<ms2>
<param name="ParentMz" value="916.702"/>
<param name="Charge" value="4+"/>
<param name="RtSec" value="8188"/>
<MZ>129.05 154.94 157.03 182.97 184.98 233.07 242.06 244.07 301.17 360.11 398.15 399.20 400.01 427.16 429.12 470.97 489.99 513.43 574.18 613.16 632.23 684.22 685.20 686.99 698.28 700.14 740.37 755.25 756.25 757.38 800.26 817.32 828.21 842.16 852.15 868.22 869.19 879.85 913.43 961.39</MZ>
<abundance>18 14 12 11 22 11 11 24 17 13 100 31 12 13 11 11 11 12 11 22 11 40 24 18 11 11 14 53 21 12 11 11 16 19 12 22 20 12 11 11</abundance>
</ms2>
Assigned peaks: y2 +PK (244.07), y3 +G (301.17), y4 +P (398.15), y6 +SQ (613.16), y7 +A (684.22), y8 +A (755.25), y9 +L (868.22), b2 +LA (184.98), b4 +ML (429.12), b7 +QNE (800.26), b8 +L (913.43), y1-18 (129.05), a2 (157.03), y4+i (399.20), y8+i (756.25)
Match: LAMLQNELEGLGDIFHPM[Oxidation]NAEEQAQLAASQPGPK (prob. 85%); alternatively LAM[Oxidation]LQNELEGLGDIFHPMNAEEQAQLAASQPGPK (prob. 5%)
Calculated mass: 3662.7709 Da | Backbone bonds with an ion: 11 of 33 | Source protein: Perilipin-4 (PLIN4, Q96Q06) | Protein positions: 1149-1182 | Protein's organism: Homo sapiens

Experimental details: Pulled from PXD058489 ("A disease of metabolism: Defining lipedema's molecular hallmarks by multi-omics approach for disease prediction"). Sample: Homo sapiens. Protease for the digest: trypsin. Instrument of acquisition: Orbitrap Fusion Lumos. Fragment tolerance: 0.5 m/z.